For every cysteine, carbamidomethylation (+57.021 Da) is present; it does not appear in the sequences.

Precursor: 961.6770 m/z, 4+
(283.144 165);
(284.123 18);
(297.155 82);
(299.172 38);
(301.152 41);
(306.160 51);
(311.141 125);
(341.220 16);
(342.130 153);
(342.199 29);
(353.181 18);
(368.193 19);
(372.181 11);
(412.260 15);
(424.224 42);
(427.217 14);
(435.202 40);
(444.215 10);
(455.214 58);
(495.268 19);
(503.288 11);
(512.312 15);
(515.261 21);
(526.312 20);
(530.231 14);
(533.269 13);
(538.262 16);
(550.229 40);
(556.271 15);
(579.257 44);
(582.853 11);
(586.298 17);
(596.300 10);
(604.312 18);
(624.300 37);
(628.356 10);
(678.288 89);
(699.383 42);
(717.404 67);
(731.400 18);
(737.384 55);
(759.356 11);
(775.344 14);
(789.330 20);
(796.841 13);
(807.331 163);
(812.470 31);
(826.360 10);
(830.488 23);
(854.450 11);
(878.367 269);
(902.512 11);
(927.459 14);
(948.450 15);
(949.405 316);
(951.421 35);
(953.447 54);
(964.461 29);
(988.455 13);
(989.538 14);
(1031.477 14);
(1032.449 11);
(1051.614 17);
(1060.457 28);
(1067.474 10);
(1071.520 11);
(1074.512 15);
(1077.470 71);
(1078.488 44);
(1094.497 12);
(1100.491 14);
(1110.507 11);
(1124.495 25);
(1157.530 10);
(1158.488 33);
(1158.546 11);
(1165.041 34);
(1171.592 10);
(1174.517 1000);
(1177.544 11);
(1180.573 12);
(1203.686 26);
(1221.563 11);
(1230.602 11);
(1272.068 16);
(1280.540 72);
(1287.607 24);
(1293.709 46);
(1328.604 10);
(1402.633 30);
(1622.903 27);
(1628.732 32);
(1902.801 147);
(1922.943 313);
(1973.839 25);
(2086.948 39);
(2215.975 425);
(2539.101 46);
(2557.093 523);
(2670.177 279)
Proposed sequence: YFLAELLSEPNQTENDALEPEDLPQAAEQDEMR + a calcium ion in place of two protons (+37.947 Da) (site open) 90%
Protein's organism: Mus musculus
Ion assignments:
y2: 306.160
y3: 435.202
y4: 550.229
y5: 678.288
y6: 807.331
y7: 878.367
y8: 949.405
y9: 1077.470
y10: 1174.517
y11: 1287.607
y12: 1402.633
y14: 1628.732
b2: 311.141
b3: 424.224
b5: 624.300
b6: 737.384
b16: 1902.801
b17: 1973.839
b18: 2086.948
b19: 2215.975
b22: 2557.093
b23: 2670.177
y9-H2O++: 530.231
b22-H2O: 2539.101
a2: 283.144
int. PQA: 297.155
int. PED: 342.130
int. PQAA: 368.193
int. PEDL: 455.214

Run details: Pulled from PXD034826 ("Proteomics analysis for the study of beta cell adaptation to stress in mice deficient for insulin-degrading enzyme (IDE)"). Species sampled: Mus musculus. Recorded for this sample: strain: NOD; material: pancreatic islets. Proteolysis was carried out with trypsin. The instrument used was timsTOF. Fragment m/z values are singly charged equivalents where a charge could be assigned, and as recorded otherwise.